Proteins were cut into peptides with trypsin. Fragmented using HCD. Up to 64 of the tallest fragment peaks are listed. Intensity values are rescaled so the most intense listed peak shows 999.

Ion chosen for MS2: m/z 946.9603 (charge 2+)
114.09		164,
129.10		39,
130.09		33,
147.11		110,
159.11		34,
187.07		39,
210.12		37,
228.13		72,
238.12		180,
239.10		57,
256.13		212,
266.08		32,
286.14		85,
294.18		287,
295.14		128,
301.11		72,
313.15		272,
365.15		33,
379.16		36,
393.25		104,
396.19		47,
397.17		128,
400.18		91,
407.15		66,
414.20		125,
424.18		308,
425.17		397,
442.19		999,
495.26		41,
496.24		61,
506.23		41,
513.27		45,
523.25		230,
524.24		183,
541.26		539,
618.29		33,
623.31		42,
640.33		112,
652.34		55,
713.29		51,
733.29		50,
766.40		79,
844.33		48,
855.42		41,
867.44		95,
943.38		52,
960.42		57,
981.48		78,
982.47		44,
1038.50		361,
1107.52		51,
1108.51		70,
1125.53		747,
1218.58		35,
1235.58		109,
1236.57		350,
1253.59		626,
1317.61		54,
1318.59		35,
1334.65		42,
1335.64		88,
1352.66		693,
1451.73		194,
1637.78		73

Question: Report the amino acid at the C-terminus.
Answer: K, that is, lysine.

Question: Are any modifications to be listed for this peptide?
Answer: Yes, it has acetylation on the N-terminus.

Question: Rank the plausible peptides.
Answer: (ac)-VNGEVVQSGNTNQMVFK (confidence 0.99)

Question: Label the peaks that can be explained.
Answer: 114.09 = a1, 129.10 = y1-H2O, 130.09 = y1-NH3, 147.11 = y1, 187.07 = internal GE, 228.13 = a2, 238.12 = b2-H2O, 239.10 = b2-NH3, 256.13 = b2, 286.14 = internal GEV, 294.18 = y2, 295.14 = b3-H2O, 301.11 = internal NGE, 313.15 = b3, 393.25 = y3, 400.18 = internal NGEV, 414.20 = a4, 424.18 = b4-H2O, 425.17 = b4-NH3, 442.19 = b4, 513.27 = a5, 523.25 = b5-H2O, 524.24 = b5-NH3, 541.26 = b5, 618.29 = y11-H2O++, 623.31 = b6-NH3, 640.33 = b6, 652.34 = y5, 766.40 = y6, 855.42 = b8, 867.44 = y7, 981.48 = y8, 1038.50 = y9, 1107.52 = y10-H2O, 1108.51 = y10-NH3, 1125.53 = y10, 1235.58 = y11-H2O, 1236.57 = y11-NH3, 1253.59 = y11, 1334.65 = y12-H2O, 1335.64 = y12-NH3, 1352.66 = y12, 1451.73 = y13

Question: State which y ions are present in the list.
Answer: y1, y2, y3, y5, y6, y7, y8, y9, y10, y11, y12 and y13.

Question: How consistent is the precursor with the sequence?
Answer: m/z (calc) = 946.9622; error = -2.0 ppm.